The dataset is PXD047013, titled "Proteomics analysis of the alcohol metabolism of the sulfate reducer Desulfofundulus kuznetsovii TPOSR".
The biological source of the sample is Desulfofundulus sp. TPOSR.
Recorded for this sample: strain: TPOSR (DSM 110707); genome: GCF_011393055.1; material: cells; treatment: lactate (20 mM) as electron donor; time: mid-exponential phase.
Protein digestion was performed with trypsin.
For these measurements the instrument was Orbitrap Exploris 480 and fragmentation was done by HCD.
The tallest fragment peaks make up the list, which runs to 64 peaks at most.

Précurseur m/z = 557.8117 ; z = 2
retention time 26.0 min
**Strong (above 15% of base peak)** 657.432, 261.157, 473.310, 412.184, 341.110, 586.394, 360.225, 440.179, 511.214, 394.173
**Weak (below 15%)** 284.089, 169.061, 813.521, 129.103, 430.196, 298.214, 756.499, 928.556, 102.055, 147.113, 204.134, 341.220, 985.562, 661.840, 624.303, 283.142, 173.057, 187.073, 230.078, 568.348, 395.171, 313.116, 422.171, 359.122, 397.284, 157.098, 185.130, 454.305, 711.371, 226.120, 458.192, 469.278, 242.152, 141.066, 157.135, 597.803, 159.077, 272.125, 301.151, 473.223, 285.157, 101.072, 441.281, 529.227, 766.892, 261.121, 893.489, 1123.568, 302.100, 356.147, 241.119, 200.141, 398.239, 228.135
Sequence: EGDGVAILVGGK (secure)
PTMs: none
Chemical formula: C48H83N13O17
Precursor error: +5.3 ppm
Matched intensity: 80%
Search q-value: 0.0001
Source protein: Dissimilatory sulfite reductase beta subunit (SAMN02745219_00873, A0A1M6DA33)
Measured neutral mass: 1113.609 Da
Fragment ions: y1 147.113, y2 204.134, y3 261.157, y4 360.225, y5 473.310, y6 586.394, y7 657.432, y8 756.499, y9 813.521, y10 928.556, y11 985.562, b2 187.073, b3 302.100, b4 359.122, b5 458.192, b6 529.227, y1-H2O 129.103, b2-H2O 169.061, b3-H2O 284.089, b4-H2O 341.110, b5-H2O 440.179, b6-H2O 511.214, b7-H2O 624.303, a1 102.055, a2 159.077, a5 430.196, int. GV 157.098, int. GD 173.057, int. GVA 228.135, int. GDG 230.078, int. DGV 272.125, int. AIL 298.214, int. GVAI 341.220, int. VAIL 397.284
Probably mixed in: LAGGVAVIQVGAATETEMKEKK [z=4] - b2 185.130, b3 242.152, b5 398.239, b6 469.278, b7 568.348, y9 1123.568